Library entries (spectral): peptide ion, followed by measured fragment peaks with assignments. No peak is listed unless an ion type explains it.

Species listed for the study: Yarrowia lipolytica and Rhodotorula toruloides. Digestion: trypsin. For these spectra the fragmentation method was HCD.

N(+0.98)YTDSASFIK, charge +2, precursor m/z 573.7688
120.080	6	immonium F
129.101	5	y1-H2O
130.085	4	y1-NH3
136.075	19	immonium Y
147.112	12	y1
217.081	3	internal TD
251.101	100	a2
260.196	5	y2
274.103	2	internal DSA
279.096	20	b2
362.133	3	b3-H2O
380.145	6	b3
407.264	4	y3
477.161	2	b4-H2O
494.297	5	y4
507.250	5	y9-H2O(2+)
564.762	24	precursor-H2O(2+)
565.336	4	y5
652.365	23	y6
749.386	2	y7-H2O
767.392	34	y7
850.431	3	y8-H2O
868.439	85	y8
Probability: 98%

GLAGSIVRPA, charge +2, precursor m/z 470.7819
129.065	5	internal AG
143.117	95	a2
157.132	6	internal LA-CO
171.112	50	b2
173.127	5	internal SI-CO
185.128	4	internal LA
187.106	13	y2
201.122	3	internal SI
216.098	5	internal AGS
242.149	14	b3
312.693	4	y6-H2O(2+)
341.207	4	y7-H2O(2+)
343.208	13	y3
358.208	6	a5
368.193	4	b5-H2O
376.724	15	y8-H2O(2+)
386.202	3	b5
442.276	57	y4
461.777	11	precursor-H2O(2+)
555.361	32	y5
642.393	35	y6
681.406	7	y7-H2O
699.414	93	y7
752.442	9	y8-H2O
754.454	11	b8
770.450	100	y8
Probability: 99%

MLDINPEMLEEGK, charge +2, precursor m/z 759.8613
129.102	10	y1-H2O
147.111	16	y1
204.132	11	y2
217.134	46	a2
245.131	11	b2
333.174	15	y3
360.156	62	b3
462.212	11	y4
706.336	10	y6
932.430	100	y8
1046.472	70	y9
1142.522	10	y10-NH3
1159.562	21	y10
1274.576	61	y11
Probability: 99%

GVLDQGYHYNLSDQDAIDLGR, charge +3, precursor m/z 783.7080
110.070	10	immonium H
129.101	72	a2
136.075	16	immonium Y
157.097	22	b2
175.117	17	y1
185.164	27	internal VL-CO
213.159	14	internal VL
232.139	15	y2
244.092	12	internal DQ
345.224	46	y3
460.249	44	y4
493.229	12	y9-NH3(2+)
573.336	30	y5
644.373	60	y6
759.402	72	y7
808.880	24	y14(2+)
870.422	19	b8
880.378	13	b16-NH3(2+)
887.449	32	y8
918.930	33	y16(2+)
974.440	36	y17-NH3(2+)
982.952	19	y17(2+)
1002.490	36	y9
1031.962	19	y18-NH3(2+)
1040.472	100	y18(2+)
1089.512	64	y10
1097.013	86	y19(2+)
1147.517	18	b10
1202.607	15	y11
1260.594	13	b11
1316.637	25	y12
1479.723	23	y13
Probability: 99%

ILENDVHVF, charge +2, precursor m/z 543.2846
110.071	7	immonium H
120.081	3	immonium F
166.087	3	y1
199.181	95	a2
209.140	2	internal VH-CO
215.139	5	internal LE-CO
227.176	42	b2
237.135	11	internal VH
243.134	8	internal LE
265.154	5	y2
336.204	4	internal VHV
356.219	3	b3
359.124	2	internal END
402.215	25	y3
411.212	5	b7(2+)
460.748	2	b8(2+)
466.205	5	internal NDVH
472.203	2	internal LEND
486.745	11	y8(2+)
501.284	9	y4
585.289	2	b5
616.310	6	y5
730.353	24	y6
821.418	5	b7
841.385	17	y7-H2O
842.369	2	y7-NH3
859.396	100	y7
972.479	41	y8
Probability: 99%

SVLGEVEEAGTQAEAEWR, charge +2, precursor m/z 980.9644
159.112	16	a2
175.117	9	y1
187.107	17	b2
282.181	11	b3-H2O
300.154	19	internal LGE
300.190	12	b3
361.196	26	y2
468.243	24	b5-H2O
486.256	17	b5
490.239	13	y3
561.278	26	y4
585.323	13	b6
690.319	20	y5
761.357	34	y6
887.919	15	y16(2+)
889.411	15	y7
990.459	23	y8
1047.483	98	y9
1118.519	84	y10
1247.561	50	y11
1358.601	16	y12-H2O
1376.603	100	y12
1475.670	49	y13
Probability: 99%